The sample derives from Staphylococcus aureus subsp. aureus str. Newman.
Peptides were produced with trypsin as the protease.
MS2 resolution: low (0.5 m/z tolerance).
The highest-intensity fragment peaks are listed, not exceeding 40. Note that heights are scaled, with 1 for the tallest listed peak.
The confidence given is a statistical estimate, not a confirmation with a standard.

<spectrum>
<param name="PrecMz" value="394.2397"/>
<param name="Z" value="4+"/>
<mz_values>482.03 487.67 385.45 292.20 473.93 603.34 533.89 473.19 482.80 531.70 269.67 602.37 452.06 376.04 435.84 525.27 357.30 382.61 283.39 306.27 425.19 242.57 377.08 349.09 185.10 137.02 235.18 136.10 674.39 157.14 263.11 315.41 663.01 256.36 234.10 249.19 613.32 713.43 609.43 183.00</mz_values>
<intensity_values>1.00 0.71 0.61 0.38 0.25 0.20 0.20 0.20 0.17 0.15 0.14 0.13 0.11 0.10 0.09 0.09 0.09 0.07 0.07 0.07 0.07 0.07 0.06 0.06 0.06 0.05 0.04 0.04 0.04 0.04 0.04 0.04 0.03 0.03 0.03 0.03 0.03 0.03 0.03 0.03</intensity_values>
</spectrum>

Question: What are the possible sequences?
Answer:
- IK(+8)VYVNK(+8)VEQTTK(+8), 0.99

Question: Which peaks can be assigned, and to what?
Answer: 482.03 [y8 2+], 487.67 [y12 3+], 531.70 [y9 2+], 357.30 [y3 or y6 2+], 306.27 [b5 2+], 425.19 [y7 2+], 136.10 [imm Y], 663.01 [y11 2+], 256.36 [y2], 613.32 [y10 2+], 713.43 [y6], 609.43 [b10 2+]

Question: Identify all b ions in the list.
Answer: b5 and b10.

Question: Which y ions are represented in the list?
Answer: y2, y6, y7, y8, y9, y10, y11 and y12.

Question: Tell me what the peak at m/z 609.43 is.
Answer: The ion at m/z 609.43 is b10 2+, corresponding to the first 10 residues (IKVYVNKVEQ), charge 2+.